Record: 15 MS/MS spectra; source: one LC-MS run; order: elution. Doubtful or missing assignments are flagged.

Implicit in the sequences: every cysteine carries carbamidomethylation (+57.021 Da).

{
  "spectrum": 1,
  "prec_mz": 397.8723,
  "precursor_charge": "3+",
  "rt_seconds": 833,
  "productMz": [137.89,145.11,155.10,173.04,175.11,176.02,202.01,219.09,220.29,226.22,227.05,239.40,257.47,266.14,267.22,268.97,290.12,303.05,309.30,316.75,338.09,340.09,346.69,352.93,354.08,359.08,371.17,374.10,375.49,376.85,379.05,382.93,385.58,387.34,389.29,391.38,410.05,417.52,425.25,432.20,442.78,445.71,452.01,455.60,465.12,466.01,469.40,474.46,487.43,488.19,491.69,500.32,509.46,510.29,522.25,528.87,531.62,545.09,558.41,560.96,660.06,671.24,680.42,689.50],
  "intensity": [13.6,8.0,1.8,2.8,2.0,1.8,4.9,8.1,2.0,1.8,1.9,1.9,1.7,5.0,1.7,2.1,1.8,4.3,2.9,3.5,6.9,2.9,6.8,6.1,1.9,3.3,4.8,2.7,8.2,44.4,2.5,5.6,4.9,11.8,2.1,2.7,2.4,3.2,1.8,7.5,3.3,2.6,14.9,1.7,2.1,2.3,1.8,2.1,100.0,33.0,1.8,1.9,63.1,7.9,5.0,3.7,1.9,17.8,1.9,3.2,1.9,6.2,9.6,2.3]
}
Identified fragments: {"303.05": "y2+", "432.20": "y3+", "387.34": "y6++", "452.01": "y7++", "487.43": "y8++", "560.96": "y9++", "219.09": "b2+", "509.46": "b9++"}
ID: AM[Oxidation]AEIEVEKR
Estimated probability: 99%
Competing matches: -

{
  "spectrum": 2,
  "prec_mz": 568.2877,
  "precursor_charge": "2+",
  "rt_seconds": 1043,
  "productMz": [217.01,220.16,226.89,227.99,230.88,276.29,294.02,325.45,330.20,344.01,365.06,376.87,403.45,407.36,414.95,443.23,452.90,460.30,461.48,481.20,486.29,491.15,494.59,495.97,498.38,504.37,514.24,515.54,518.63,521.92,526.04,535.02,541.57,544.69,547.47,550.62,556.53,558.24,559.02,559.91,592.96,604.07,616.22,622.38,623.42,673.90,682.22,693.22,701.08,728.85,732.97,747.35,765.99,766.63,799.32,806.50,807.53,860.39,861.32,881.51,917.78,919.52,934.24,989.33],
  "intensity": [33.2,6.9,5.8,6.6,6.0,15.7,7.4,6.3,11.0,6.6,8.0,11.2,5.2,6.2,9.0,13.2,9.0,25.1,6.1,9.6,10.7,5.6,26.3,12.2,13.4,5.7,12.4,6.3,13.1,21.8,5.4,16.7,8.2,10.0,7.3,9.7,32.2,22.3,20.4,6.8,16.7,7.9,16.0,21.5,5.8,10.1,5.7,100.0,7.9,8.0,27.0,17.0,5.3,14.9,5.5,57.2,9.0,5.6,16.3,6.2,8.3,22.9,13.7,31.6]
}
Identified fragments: {"276.29": "y2+", "622.38": "y5+", "693.22": "y6+", "806.50": "y7+", "919.52": "y8+", "460.30": "y8++", "217.01": "b2+", "330.20": "b3+", "443.23": "b4+", "514.24": "b5+", "860.39": "b8+", "989.33": "b9+", "623.42": "y5+ iso1", "807.53": "y7+ iso1"}
ID: SELIAQM[Oxidation]AEK
Estimated probability: 99%
Competing matches: -

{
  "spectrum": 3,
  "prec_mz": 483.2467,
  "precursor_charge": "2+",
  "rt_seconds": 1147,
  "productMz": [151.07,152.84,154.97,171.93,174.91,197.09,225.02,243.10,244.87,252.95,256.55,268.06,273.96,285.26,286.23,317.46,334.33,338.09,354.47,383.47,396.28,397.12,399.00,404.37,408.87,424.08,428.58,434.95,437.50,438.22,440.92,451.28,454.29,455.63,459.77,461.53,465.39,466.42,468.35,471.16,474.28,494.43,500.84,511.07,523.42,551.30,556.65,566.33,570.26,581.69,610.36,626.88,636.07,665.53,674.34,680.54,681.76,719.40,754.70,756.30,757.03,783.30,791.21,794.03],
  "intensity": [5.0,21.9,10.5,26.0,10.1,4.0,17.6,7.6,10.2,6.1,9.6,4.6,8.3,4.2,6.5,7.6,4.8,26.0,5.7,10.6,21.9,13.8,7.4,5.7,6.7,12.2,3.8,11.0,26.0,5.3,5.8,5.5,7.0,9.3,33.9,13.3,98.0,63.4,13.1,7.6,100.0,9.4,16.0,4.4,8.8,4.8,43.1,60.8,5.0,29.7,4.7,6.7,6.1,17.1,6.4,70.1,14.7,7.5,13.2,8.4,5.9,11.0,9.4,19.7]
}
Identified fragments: {"174.91": "y1+", "338.09": "y2+", "437.50": "y3+", "566.33": "y4+", "680.54": "y5+", "454.29": "y7++", "171.93": "b2+", "285.26": "b3+", "154.97": "b2-NH3+", "268.06": "b3-NH3+", "610.36": "b6-NH3+"}
ID: GNLNEVYR picked at isotope +1
Estimated probability: 90%
Competing matches: -

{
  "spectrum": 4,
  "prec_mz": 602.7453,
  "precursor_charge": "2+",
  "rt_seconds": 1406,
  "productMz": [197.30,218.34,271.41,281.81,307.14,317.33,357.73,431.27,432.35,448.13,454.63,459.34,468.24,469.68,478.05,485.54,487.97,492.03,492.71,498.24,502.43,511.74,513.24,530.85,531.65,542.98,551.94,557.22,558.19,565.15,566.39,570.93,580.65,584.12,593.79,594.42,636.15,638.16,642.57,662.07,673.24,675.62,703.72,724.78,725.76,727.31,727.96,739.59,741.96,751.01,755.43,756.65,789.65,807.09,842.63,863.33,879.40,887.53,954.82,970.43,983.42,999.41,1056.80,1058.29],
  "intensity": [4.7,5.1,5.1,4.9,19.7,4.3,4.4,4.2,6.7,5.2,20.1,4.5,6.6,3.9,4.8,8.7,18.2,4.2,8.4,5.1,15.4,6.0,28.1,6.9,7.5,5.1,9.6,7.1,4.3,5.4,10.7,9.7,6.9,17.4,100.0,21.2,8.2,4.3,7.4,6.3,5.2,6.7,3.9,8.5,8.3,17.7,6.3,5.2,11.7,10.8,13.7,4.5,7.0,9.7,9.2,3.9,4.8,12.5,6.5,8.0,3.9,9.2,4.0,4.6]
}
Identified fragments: {"307.14": "y2+", "727.31": "y5+", "970.43": "y7+", "478.05": "b4+", "638.16": "b5+", "1058.29": "b8+", "593.79": "parent-H2O++"}
ID: M[Oxidation]SQDCIFCK
Estimated probability: 90%
Competing matches: -

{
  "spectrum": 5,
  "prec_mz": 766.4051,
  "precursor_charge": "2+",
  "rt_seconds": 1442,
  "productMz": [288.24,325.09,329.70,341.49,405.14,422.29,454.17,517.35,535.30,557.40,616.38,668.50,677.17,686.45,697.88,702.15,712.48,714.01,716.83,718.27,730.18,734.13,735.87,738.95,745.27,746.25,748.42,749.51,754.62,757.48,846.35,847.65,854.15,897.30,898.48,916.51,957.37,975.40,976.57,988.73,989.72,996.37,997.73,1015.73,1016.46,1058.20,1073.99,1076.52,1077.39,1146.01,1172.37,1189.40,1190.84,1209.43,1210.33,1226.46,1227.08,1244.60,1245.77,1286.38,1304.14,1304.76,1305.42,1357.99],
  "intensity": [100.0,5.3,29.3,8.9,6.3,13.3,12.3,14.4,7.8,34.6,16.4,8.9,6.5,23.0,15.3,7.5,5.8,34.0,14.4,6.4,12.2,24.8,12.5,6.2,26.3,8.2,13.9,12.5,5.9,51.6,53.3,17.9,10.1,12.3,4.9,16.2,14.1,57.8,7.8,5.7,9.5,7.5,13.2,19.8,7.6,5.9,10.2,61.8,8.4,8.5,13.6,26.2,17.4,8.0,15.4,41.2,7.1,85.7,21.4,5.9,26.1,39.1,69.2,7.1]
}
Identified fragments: {"288.24": "y2+", "517.35": "y4+", "616.38": "y5+", "745.27": "y6+", "846.35": "y7+", "975.40": "y8+", "1076.52": "y9+", "1189.40": "y10+", "1304.76": "y11+", "716.83": "y12++", "557.40": "b5+", "686.45": "b6+", "916.51": "b8+", "1015.73": "b9+", "1244.60": "b11+", "325.09": "b3-H2O+", "668.50": "b6-H2O+", "757.48": "parent-H2O++", "746.25": "y6+ iso1", "976.57": "y8+ iso1", "1077.39": "y9+ iso1", "1245.77": "b11+ iso1"}
ID: VKDLTETEVNDLR
Estimated probability: 99%
Competing matches: -

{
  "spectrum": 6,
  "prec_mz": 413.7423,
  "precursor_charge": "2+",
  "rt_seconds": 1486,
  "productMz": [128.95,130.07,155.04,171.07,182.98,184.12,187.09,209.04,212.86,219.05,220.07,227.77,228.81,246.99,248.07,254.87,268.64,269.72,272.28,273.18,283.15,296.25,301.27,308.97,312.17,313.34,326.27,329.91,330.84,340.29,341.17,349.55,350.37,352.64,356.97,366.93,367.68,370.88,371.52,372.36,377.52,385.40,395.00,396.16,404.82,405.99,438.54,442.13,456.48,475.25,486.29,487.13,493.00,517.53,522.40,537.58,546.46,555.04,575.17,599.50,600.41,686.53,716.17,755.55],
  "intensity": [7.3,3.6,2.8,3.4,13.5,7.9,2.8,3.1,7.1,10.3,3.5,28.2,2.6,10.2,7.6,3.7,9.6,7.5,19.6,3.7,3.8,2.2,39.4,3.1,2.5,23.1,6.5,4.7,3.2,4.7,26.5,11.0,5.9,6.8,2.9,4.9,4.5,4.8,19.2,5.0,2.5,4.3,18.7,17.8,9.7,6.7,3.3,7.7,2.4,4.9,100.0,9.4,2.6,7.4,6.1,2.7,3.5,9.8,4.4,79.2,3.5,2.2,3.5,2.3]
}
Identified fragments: {"272.28": "y2+", "371.52": "y3+", "486.29": "y4+", "599.50": "y5+", "755.55": "y7+", "128.95": "b2+", "341.17": "b4+", "404.82": "parent-H2O++", "372.36": "y3+ iso1", "487.13": "y4+ iso1", "600.41": "y5+ iso1"}
ID: AGVLDVPR
Estimated probability: 95%
Competing matches: -

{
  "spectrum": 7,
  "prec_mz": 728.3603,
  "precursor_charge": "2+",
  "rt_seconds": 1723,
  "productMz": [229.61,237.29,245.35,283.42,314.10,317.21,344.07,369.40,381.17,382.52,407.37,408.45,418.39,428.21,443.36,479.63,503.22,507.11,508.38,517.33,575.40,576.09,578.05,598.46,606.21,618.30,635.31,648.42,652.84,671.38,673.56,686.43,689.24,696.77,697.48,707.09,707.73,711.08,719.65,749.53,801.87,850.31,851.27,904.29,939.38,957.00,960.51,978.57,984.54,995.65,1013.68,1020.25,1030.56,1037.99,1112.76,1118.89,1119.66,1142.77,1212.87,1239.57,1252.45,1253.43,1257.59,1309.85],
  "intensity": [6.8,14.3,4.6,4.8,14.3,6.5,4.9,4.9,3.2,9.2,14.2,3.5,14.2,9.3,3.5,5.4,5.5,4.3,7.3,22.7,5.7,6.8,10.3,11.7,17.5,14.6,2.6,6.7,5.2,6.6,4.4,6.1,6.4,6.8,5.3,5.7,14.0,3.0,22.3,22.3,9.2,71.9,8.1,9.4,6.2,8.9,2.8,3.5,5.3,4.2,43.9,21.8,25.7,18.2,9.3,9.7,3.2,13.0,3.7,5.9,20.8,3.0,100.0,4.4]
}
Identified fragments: {"418.39": "y4+", "517.33": "y5+", "618.30": "y6+", "749.53": "y7+", "850.31": "y8+", "1013.68": "y9+", "1142.77": "y10+", "1257.59": "y11+", "314.10": "b3+", "443.36": "b4+", "606.21": "b5+", "939.38": "b8+", "1252.45": "b11+", "995.65": "y9-H2O+", "1239.57": "y11-H2O+", "689.24": "b6-H2O+", "719.65": "parent-H2O++", "851.27": "y8+ iso1", "1253.43": "b11+ iso1"}
ID: VVDEYTMTVVDGK
Estimated probability: 99%
Competing matches: -

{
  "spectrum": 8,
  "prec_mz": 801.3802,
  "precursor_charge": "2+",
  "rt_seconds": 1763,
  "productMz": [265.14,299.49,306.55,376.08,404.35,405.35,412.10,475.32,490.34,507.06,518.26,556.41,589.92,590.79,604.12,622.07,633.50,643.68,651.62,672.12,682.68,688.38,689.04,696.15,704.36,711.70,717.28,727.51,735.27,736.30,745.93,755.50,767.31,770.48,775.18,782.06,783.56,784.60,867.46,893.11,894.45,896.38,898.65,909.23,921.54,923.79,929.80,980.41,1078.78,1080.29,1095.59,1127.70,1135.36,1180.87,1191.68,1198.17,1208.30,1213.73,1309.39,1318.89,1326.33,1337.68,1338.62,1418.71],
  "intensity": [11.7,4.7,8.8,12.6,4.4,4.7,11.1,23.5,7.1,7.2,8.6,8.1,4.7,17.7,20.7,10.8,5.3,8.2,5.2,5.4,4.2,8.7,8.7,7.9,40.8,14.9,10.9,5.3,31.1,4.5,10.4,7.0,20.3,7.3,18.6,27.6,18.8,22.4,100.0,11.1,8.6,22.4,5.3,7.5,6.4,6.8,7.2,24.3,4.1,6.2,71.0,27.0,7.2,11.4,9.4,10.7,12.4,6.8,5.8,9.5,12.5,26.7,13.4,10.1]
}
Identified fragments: {"404.35": "y3+", "475.32": "y4+", "704.36": "y6+", "867.46": "y7+", "980.41": "y8+", "1095.59": "y9+", "1337.68": "y11+", "265.14": "b2+", "622.07": "b5+", "735.27": "b6+", "898.65": "b7+", "1127.70": "b9+", "1191.68": "y10-NH3+", "376.08": "b3-H2O+", "604.12": "b5-H2O+", "717.28": "b6-H2O+", "736.30": "b6+ iso1", "1338.62": "y11+ iso1"}
ID: YTEIDIYNDAQTR
Estimated probability: 99%
Competing matches: -

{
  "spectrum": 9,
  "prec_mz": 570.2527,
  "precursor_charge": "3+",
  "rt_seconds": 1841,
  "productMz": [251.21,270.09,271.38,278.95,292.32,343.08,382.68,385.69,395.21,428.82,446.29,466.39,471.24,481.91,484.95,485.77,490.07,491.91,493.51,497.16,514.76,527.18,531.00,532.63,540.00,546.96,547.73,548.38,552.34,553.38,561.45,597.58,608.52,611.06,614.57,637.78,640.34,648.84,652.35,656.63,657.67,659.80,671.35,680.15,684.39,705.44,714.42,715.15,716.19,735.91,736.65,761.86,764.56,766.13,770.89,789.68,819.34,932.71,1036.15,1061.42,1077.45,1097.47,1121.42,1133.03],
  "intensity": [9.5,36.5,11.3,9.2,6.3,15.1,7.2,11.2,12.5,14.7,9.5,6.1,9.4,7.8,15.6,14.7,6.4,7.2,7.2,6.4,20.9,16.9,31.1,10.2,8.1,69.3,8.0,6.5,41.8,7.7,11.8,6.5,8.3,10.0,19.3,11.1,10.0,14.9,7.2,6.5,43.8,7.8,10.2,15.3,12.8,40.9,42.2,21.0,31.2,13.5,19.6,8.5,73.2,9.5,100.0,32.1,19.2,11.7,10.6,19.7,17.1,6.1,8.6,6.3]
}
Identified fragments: -
ID: unassigned

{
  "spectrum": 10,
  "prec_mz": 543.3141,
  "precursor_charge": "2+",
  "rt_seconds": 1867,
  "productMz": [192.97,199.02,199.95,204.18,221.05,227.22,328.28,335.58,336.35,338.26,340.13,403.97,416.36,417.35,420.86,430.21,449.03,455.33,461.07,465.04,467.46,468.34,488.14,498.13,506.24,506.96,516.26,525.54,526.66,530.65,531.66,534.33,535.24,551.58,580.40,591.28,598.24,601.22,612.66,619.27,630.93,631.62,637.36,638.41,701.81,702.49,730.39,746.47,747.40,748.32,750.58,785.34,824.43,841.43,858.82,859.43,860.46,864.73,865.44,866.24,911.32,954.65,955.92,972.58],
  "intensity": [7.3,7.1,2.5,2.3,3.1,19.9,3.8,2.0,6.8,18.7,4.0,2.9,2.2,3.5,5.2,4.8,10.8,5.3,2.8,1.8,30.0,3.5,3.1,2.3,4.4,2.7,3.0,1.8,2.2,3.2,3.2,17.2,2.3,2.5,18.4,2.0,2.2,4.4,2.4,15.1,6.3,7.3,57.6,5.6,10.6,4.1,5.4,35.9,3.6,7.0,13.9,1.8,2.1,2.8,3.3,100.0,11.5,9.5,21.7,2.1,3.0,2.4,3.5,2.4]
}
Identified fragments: {"204.18": "y2+", "417.35": "y4+", "516.26": "y5+", "746.47": "y7+", "859.43": "y8+", "972.58": "y9+", "227.22": "b2+", "455.33": "b4+", "841.43": "y8-H2O+", "954.65": "y9-H2O+", "865.44": "b8-NH3+", "534.33": "parent-H2O++", "747.40": "y7+ iso1", "860.46": "y8+ iso1"}
ID: ILIDDVNVGK
Estimated probability: 98%
Competing matches: -

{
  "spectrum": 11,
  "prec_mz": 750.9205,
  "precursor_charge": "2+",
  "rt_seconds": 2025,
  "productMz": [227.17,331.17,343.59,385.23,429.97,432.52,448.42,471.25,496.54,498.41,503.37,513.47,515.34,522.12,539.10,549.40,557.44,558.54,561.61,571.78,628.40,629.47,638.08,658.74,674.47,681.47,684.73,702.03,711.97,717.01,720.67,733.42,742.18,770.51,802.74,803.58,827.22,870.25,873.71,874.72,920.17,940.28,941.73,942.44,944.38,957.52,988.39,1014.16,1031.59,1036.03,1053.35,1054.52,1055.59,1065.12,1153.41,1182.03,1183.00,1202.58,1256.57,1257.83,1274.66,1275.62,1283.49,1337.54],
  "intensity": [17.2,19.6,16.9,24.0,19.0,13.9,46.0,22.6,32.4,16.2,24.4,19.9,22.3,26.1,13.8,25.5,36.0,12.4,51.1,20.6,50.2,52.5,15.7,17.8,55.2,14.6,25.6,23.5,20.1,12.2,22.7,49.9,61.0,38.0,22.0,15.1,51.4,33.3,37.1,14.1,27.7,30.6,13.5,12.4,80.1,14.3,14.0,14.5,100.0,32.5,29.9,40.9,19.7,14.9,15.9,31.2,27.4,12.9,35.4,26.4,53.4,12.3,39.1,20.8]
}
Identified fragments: {"448.42": "y4+", "561.61": "y5+", "674.47": "y6+", "802.74": "y7+", "873.71": "y8+", "944.38": "y9+", "1031.59": "y10+", "1274.66": "y12+", "638.08": "y12++", "227.17": "b2+", "557.44": "b5+", "628.40": "b6+", "827.22": "b8+", "1283.49": "b12+", "681.47": "b7-H2O+", "742.18": "parent-H2O++", "558.54": "b5+ iso1", "874.72": "y8+ iso1", "1275.62": "y12+ iso1"}
ID: LIDQSAAQIIETAK
Estimated probability: 99%
Competing matches: -

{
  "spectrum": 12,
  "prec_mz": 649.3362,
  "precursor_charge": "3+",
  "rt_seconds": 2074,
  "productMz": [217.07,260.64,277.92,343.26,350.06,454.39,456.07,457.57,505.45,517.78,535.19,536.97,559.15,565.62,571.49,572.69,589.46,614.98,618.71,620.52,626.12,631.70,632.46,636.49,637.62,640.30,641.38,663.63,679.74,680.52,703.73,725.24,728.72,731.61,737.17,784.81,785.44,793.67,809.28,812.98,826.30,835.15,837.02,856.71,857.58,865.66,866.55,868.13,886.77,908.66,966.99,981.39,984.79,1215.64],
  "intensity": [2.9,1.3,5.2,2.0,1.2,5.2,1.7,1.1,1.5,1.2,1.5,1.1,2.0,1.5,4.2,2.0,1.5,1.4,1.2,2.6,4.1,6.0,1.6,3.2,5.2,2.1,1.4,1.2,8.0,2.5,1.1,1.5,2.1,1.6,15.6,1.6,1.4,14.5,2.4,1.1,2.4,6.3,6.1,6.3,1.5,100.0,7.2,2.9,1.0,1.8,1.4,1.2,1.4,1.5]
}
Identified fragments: {"636.49": "y11++", "679.74": "y12++", "737.17": "y13++", "793.67": "y14++", "837.02": "y15++", "865.66": "y16++", "620.52": "y17+++", "217.07": "b2+", "835.15": "b16++", "343.26": "b4-H2O+"}
ID: SEGSLNSAEQLVKPLDMK
Estimated probability: 90%
Competing matches: -

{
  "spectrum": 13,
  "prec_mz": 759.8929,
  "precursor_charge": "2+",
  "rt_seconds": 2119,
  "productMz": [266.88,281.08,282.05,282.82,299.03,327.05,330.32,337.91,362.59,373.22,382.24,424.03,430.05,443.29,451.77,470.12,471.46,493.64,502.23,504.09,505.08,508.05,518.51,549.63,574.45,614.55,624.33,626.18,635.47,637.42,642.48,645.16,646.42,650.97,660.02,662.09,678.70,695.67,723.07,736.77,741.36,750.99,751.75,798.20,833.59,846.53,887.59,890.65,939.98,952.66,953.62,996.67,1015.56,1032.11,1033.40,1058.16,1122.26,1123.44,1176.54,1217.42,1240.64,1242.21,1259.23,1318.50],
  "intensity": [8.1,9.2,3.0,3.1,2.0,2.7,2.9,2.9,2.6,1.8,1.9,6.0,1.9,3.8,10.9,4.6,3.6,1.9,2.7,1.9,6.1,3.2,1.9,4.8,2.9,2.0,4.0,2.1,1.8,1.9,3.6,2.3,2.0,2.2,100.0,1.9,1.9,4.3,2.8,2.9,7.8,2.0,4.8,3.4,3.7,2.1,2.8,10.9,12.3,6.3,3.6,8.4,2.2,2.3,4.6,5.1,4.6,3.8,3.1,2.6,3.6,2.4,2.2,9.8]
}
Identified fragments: {"1318.50": "y12+", "660.02": "y12++", "502.23": "y4-H2O+", "281.08": "b3-NH3+"}
ID: SIPVGIESTDEMLK
Estimated probability: 90%
Competing matches: -

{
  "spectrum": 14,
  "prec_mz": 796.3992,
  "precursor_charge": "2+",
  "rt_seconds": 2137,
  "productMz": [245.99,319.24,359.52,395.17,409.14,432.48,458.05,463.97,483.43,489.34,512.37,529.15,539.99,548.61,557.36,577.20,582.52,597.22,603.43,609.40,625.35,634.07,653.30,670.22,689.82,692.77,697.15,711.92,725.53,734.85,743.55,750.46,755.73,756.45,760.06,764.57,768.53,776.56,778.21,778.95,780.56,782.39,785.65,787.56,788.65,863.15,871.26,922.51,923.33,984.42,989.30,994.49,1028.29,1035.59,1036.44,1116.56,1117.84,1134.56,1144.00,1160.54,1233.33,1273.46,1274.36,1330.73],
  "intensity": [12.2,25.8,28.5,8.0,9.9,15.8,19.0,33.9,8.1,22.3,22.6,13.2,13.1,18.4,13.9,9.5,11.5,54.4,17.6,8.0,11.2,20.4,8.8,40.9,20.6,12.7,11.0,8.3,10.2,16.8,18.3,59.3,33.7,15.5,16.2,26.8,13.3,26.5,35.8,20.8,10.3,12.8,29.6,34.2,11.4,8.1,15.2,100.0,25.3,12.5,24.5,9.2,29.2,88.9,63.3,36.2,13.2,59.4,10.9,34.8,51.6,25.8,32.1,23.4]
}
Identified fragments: {"319.24": "y3+", "432.48": "y4+", "489.34": "y5+", "603.43": "y7+", "750.46": "y8+", "922.51": "y10+", "1035.59": "y11+", "1134.56": "y12+", "245.99": "b2+", "557.36": "b5+", "670.22": "b6+", "785.65": "b7+", "1160.54": "b12+", "1330.73": "b14+", "395.17": "y9-H2O++", "653.30": "b6-NH3+", "768.53": "b7-NH3+", "787.56": "parent-H2O++", "923.33": "y10+ iso1", "1036.44": "y11+ iso1"}
ID: MNIVVLDGM[Oxidation]GGGIGSR
Estimated probability: 99%
Competing matches: -

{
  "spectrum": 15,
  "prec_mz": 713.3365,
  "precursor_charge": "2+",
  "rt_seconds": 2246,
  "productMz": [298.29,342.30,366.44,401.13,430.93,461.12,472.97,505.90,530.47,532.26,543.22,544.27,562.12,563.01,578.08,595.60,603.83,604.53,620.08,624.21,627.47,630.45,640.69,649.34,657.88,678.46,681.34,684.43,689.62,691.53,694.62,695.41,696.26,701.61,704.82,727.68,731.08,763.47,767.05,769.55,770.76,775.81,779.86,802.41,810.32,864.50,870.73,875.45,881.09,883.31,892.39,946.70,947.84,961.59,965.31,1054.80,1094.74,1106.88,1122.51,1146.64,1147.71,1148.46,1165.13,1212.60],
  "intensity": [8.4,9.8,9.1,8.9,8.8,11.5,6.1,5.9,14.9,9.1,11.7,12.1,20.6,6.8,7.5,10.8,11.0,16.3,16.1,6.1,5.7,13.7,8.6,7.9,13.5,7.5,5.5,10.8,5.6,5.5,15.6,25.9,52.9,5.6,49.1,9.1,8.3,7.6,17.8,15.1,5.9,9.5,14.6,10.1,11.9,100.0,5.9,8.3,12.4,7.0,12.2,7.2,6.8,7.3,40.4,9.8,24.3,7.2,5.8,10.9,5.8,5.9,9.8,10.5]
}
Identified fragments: {"620.08": "y5+", "767.05": "y6+", "864.50": "y7+", "965.31": "y8+", "461.12": "b4+", "562.12": "b5+", "1122.51": "b10+", "401.13": "y3-H2O+", "544.27": "b5-H2O+", "875.45": "b8-H2O+", "563.01": "b5+ iso1"}
ID: AFLETPFSNDER
Estimated probability: 98%
Competing matches: -

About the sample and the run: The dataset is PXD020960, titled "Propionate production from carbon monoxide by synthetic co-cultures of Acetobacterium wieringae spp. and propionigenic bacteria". Organisms in this study: Acetobacterium wieringae and Anaerotignum neopropionicum DSM 3847. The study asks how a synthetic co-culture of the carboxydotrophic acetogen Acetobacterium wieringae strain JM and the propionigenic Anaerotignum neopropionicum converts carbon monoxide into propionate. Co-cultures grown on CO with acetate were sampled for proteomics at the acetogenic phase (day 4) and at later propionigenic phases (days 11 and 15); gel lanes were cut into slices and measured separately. Sample details: strain: Acetobacterium wieringae strain JM + Anaerotignum neopropionicum DSM 3847; material: cell pellet; treatment: carbon monoxide with 20 mM acetate; medium: basal medium with 1 mM formate, 0.1 g/L yeast extract, 20 mM acetate, CO/N2/CO2 (50:30:20) headspace; time: day 15; extract: SDS lysate, in-gel trypsin digest; fraction: gel slice 4. Digestion was done with trypsin. Fragmentation: CID; instrument: LTQ Orbitrap. Fragment m/z values are accurate only to about 0.5.